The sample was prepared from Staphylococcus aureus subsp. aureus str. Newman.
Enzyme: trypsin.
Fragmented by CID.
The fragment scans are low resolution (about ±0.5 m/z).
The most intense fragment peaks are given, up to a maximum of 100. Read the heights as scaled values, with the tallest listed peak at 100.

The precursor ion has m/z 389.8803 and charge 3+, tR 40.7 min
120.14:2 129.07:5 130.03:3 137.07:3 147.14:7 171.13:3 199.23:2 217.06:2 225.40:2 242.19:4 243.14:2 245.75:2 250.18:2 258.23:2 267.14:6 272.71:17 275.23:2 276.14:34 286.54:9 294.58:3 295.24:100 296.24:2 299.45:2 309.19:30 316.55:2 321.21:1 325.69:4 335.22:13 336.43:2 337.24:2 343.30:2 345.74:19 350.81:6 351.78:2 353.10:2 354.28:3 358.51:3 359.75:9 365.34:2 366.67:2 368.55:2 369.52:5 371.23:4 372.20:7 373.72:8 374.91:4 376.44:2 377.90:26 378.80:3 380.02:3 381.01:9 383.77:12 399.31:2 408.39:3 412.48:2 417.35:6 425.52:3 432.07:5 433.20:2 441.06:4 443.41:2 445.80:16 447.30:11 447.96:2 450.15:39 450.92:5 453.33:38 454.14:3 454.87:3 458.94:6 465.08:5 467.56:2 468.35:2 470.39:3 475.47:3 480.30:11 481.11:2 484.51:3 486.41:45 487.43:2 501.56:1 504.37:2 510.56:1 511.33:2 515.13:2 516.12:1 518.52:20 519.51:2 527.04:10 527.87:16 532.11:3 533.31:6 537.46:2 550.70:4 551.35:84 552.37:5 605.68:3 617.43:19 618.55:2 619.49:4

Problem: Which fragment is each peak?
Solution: y1 147.14, y3 335.22, y4 450.15, y5 551.35, y5++ 276.14, y9++ 527.87, b2 242.19, b3 371.23, b5 617.43, b5++ 309.19, b6++ 359.75, y5 isotope 552.37, b5 isotope 618.55

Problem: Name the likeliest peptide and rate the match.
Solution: LKEFVTDTSK (confidence 99%)

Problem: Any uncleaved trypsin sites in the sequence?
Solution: The missed-cleavage count is 1, with no cut after K2.

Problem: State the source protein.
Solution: Adenylosuccinate synthetase (purA, P65884), residues 196 to 205.

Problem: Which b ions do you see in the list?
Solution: b2, b3, b5 and b6.